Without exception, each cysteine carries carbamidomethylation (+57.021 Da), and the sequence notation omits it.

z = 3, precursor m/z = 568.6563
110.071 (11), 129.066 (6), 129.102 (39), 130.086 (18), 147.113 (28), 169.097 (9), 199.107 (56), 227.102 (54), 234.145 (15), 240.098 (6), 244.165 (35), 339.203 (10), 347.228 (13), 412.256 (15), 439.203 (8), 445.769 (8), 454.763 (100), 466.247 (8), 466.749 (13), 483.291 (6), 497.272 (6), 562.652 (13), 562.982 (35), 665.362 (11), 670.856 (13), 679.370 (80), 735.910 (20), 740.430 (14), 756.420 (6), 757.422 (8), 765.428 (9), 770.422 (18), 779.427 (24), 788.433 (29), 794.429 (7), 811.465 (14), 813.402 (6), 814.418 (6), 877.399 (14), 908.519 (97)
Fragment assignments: y1 +K 147.11 | y2 +S 234.15 | y3 +L 347.23 | y15 2+ 788.43 | b8 2+ 445.77 | b13 2+ 679.37 | b14 2+ +L 735.91 | b15 2+ +S 779.43 | y1-H2O 129.10 | y1-NH3 130.09 | b2-NH3 169.10 | b13-NH3 2+ 670.86 | b15-H2O 2+ 770.42 | p-H2O 3+ 562.65 | p-NH3 3+ 562.98
Suggested sequence: KGPTRPPRPGTPDLSK, probable, 90%
Modifications: none | Elemental formula: C74H126N24O22 | Matched intensity: 41% | Backbone bonds with an ion: 5 of 15 | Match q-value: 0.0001 | Species: Mus musculus | Residues whose order the peaks leave open: G2-R8, P9-D13

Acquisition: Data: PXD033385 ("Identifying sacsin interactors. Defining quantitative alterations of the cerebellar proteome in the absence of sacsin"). The study's record names Homo sapiens and Mus musculus. Mouse cerebellum lysed in 8 M urea, in-solution trypsin digestion, label-free nLC-ESI-MS/MS on Orbitrap Exploris 480; sacsin immunoprecipitation eluates from differentiated SH-SY5Y cells analysed on Q Exactive HF. Sample details: strain: C57BL/6; material: cerebellum; genotype: wild type; extract: whole tissue lysate (8 M urea); method: Orbitrap Exploris 480. The protease here was trypsin. Frag. method: HCD.